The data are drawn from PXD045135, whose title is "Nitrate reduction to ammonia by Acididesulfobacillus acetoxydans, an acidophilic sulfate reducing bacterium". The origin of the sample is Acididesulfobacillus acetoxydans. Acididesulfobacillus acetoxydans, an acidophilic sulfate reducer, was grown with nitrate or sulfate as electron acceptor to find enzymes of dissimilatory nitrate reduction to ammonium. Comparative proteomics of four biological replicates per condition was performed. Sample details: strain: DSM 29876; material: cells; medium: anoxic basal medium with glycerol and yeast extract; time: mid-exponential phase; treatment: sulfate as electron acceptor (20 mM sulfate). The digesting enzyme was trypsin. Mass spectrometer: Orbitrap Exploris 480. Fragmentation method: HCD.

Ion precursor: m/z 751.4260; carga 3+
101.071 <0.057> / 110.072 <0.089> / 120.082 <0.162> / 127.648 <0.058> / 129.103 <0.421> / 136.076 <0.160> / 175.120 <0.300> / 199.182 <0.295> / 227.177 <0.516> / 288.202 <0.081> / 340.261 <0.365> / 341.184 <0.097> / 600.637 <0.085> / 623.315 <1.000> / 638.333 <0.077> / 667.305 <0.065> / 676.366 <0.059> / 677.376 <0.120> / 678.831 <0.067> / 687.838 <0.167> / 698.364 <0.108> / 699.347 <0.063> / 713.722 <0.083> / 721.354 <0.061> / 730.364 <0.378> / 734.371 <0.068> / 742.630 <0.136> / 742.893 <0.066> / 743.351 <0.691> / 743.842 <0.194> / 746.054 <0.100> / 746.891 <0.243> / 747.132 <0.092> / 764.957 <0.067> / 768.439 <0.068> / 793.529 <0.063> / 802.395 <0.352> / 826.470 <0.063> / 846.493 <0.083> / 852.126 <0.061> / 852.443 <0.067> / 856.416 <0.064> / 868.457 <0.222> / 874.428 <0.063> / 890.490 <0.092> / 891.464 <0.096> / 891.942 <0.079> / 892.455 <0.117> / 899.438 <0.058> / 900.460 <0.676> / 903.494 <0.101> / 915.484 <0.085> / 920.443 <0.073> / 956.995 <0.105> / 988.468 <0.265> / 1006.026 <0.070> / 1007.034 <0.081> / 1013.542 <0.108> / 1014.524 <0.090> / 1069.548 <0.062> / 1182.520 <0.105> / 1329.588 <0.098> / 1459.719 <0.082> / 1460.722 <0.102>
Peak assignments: 900.460 (y15++); 227.177 (b2); 730.364 (y12++); 340.261 (b3); 175.120 (y1); 199.182 (a2); 868.457 (y15-CH4SO++); 677.376 (y5); 698.364 (y12-CH4SO++); 1013.542 (y17++); 956.995 (y16++); 1460.722 (y12 isotope); 341.184 (PKD internal); 891.464 (y15-H2O++); 890.490 (y7); 713.722 (y18+++); 1459.719 (y12); 288.202 (y2); 891.942 (y15-NH3++); 638.333 (y16+++); 667.305 (PKDPND internal); 793.529 (b7); 721.354 (y12-H2O++)
Putative IDs:
* ILLLPKDPNDDKNVIM[+15.9949]EIR | 0.90
Monoisotopic mass: 2251.2246 Da; Matched intensity: 41%; Cleavages seen: 9 of 18; Source protein: Peptide chain release factor 1 (prfA, A0A8S0XAE8); Protein positions: 97-115; Measured neutral mass: 2251.256 Da; Residues the ladder does not order: P5-D7, P8-K12, N13-V14, I15-E17